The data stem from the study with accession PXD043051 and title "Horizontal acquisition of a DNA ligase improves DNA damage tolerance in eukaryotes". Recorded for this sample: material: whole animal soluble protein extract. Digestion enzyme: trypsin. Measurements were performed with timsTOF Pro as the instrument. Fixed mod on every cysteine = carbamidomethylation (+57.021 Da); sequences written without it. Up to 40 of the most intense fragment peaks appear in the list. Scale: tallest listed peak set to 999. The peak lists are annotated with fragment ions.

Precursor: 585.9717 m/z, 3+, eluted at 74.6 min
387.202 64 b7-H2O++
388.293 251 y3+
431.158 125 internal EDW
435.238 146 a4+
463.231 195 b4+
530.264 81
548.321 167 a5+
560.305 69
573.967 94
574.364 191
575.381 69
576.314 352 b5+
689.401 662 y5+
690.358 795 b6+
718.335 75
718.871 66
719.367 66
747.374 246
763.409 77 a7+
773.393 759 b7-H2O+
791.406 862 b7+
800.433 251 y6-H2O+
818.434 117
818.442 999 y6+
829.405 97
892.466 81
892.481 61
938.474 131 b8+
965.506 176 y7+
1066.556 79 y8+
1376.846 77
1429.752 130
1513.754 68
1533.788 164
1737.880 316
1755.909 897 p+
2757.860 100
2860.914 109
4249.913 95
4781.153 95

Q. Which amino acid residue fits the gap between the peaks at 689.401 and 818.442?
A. Subtraction gives 129.041, which matches the residue mass of glutamate (E) (129.043).

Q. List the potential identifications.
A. (-17.03)-QLTHLNTFEDWLKK
Assignment confidence: near certain, 99%

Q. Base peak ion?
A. The peak at m/z 818.442 is assigned to y6+, which represents the last 6 residues (EDWLKK), charge 1+.

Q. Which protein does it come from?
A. NmrA-like family domain-containing protein 1 (EDS130_LOCUS29294, A0A814K5K7, Adineta ricciae), residues 287 to 300; number of other genes with the same peptide: 3.

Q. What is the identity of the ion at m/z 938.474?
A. m/z 938.474, ion b8+, the first 8 residues (QLTHLNTF), charge 1+.